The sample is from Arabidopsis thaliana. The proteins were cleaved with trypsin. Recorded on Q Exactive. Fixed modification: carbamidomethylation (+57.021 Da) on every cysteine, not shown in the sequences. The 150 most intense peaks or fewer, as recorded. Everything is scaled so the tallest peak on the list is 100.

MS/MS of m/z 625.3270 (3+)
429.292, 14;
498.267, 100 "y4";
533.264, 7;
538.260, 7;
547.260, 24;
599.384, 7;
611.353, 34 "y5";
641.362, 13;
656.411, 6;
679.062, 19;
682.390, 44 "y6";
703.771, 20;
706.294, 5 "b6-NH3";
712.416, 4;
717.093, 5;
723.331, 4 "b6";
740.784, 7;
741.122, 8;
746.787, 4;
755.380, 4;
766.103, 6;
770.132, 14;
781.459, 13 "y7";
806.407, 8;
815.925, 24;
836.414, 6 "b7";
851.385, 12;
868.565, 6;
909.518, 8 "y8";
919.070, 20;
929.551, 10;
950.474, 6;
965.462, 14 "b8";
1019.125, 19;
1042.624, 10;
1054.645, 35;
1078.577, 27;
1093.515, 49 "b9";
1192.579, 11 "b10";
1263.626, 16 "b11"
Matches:
1. LELQQSLEQVALPEPR with an aluminium ion in place of three protons (+23.958 Da); the site is not settled [uncertain]